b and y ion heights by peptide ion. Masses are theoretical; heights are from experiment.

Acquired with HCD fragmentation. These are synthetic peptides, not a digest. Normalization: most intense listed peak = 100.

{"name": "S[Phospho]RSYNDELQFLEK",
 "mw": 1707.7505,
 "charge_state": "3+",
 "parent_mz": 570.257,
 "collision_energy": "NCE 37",
 "mz": [147.113, 276.155, 389.239, 402.140, 411.139, 536.308, 664.366, 688.245, 777.451, 803.272, 906.493, 932.315, 1021.520],
 "intensity": [76, 62, 80, 19, 10, 100, 79, 61, 80, 79, 16, 71, 11],
 "ann": ["y1", "y2", "y3", "b6^2", "b3", "y4", "y5", "b5", "y6", "b6", "y7", "b7", "y8"]}

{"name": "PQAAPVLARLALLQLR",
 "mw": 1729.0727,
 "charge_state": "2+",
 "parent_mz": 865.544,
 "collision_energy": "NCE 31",
 "mz": [175.119, 226.119, 288.203, 297.156, 368.193, 642.430, 681.951, 713.467, 717.469, 721.946, 752.988, 817.017, 826.551, 904.536, 1201.742, 1314.826, 1362.894, 1442.884, 1555.968],
 "intensity": [81, 73, 14, 100, 79, 8, 23, 10, 16, 10, 21, 10, 16, 11, 12, 15, 12, 12, 36],
 "ann": ["y1", "b2", "y2", "b3", "b4", "y5", "y12^2", "y6", "y13^2", "b14^2", "y14^2", "y15^2", "y7", "b9", "b12", "b13", "y12", "b14", "b15"]}

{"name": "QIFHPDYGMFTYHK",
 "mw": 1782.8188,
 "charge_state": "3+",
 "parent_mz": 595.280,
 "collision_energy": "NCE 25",
 "mz": [147.113, 242.150, 284.172, 348.179, 413.699, 442.210, 447.235, 523.742, 526.277, 548.283, 629.782, 695.351, 698.311, 771.845, 826.392, 828.387, 883.413, 958.442, 1046.476, 1089.482, 1258.556],
 "intensity": [21, 19, 15, 31, 12, 23, 15, 14, 6, 48, 100, 78, 16, 50, 14, 21, 23, 6, 20, 5, 25],
 "ann": ["y1", "b2", "y2", "y5^2", "y6^2", "y7^2", "y3", "y8^2", "b4", "y4", "y10^2", "y5", "y11^2", "y12^2", "y6", "y13^2", "y7", "b8", "y8", "b9", "y10"]}

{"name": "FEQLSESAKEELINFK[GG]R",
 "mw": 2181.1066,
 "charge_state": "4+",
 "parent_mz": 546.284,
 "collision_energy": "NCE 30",
 "mz": [175.119, 277.118, 282.666, 339.688, 396.230, 405.177, 417.257, 518.261, 564.325, 575.275, 636.006, 639.796, 645.862, 678.368, 681.380, 696.338, 724.896, 789.418, 791.452, 832.934, 889.476, 1149.542, 1278.585, 1391.669],
 "intensity": [9, 26, 8, 9, 3, 19, 27, 11, 42, 11, 3, 24, 3, 100, 4, 5, 12, 5, 11, 14, 6, 4, 14, 4],
 "ann": ["y1", "b2", "y3^2", "y4^2", "y5^2", "b3", "y2", "b4", "y3", "b10^2", "y15^3", "b11^2", "y9^2", "y4", "y10^2", "b12^2", "y11^2", "y12^2", "y5", "y13^2", "y14^2", "b10", "b11", "b12"]}

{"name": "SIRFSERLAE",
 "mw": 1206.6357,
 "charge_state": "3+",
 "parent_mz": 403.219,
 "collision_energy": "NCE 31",
 "mz": [148.060, 201.123, 219.098, 357.224, 438.738, 488.283, 495.280, 504.267, 530.799, 560.809, 617.325, 704.357, 851.426],
 "intensity": [72, 15, 14, 9, 82, 9, 67, 100, 58, 35, 12, 10, 6],
 "ann": ["y1", "b2", "y2", "b3", "b7^2", "y4", "b8^2", "y8^2", "b9^2", "y9^2", "y5", "y6", "y7"]}

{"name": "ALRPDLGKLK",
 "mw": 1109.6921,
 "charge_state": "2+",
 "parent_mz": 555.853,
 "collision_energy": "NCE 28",
 "mz": [147.113, 185.128, 260.197, 341.230, 426.259, 482.801, 553.309, 558.397, 666.393, 723.415, 770.477, 851.510],
 "intensity": [92, 8, 54, 15, 23, 54, 46, 46, 15, 38, 23, 100],
 "ann": ["y1", "b2", "y2", "b3", "b8^2", "b9^2", "b5", "y5", "b6", "b7", "y7", "b8"]}

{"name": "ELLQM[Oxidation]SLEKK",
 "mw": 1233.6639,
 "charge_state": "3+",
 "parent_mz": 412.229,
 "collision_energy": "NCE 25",
 "mz": [138.108, 147.113, 243.134, 259.171, 275.208, 302.687, 376.205, 404.250, 440.234, 496.776, 517.334, 553.318, 604.366, 718.344, 751.402, 879.460],
 "intensity": [2, 7, 4, 1, 12, 5, 30, 4, 57, 100, 2, 5, 7, 2, 10, 1],
 "ann": ["y2^2", "y1", "b2", "y4^2", "y2", "y5^2", "y6^2", "y3", "y7^2", "y8^2", "y4", "y9^2", "y5", "b6", "y6", "y7"]}

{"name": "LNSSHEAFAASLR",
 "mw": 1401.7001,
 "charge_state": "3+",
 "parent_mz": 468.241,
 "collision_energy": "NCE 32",
 "mz": [175.119, 223.640, 228.134, 288.203, 315.166, 332.692, 334.654, 370.172, 375.235, 446.272, 501.262, 517.309, 539.257, 544.778, 588.294, 645.315, 664.378, 668.300, 735.415, 739.337, 864.457, 886.405, 957.442, 1001.516, 1088.548],
 "intensity": [34, 2, 19, 12, 1, 2, 3, 1, 56, 99, 62, 99, 2, 19, 28, 49, 70, 7, 100, 17, 89, 5, 2, 17, 5],
 "ann": ["y1", "y4^2", "b2", "y2", "b3", "y6^2", "b6^2", "b7^2", "y3", "y4", "y9^2", "y5", "b5", "y10^2", "y11^2", "y12^2", "y6", "b6", "y7", "b7", "y8", "b8", "b9", "y9", "y10"]}